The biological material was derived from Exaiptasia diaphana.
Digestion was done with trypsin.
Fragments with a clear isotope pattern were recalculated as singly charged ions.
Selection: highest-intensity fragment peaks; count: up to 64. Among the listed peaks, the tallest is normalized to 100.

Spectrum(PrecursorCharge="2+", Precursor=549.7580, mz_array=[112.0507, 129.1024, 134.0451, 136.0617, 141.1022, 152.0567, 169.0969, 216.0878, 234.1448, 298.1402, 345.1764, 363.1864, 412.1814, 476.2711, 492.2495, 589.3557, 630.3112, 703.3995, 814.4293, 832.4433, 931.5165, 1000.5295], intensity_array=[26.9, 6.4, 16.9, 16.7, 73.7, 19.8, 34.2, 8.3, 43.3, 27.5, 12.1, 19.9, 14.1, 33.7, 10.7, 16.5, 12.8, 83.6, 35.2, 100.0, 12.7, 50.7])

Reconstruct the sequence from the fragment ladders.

At charge 2+, a precursor m/z of 549.7580 gives a neutral mass of 1097.501 Da.

Reading the y ions from the C-terminus, with water plus a proton (19.018) as the start:
y2 234.1448: +215.1270 = maybe K + S; order not shown
y3 363.1864: +129.0416 = E
y4 476.2711: +113.0847 = L/I
y5 589.3557: +113.0846 = L/I
y6 703.3995: +114.0438 = N
y7 832.4433: +129.0438 = E
y8 931.5165: +99.0732 = V
Remaining mass between the last y ion and MH+: 166.99 = S(+79.97)

What the steps support is S(ph)VENLLE[215.1270 Da]; they leave the rest open. Read L as L or I.

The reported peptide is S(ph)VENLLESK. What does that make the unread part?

215.1270 Da is SK, whose residues add up to 215.127.
Whole peptide: calculated 1097.501 Da, measured 1097.501.

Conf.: 99%
Peak labels: y2 234.14, y3 363.19, y4 476.27, y5 589.36, y6 703.40, y7 832.44, y8 931.52, y1-H2O 129.10, y3-H2O 345.18, y7-H2O 814.43, b2-H3PO4 169.10, b3-H3PO4 298.14, b4-H3PO4 412.18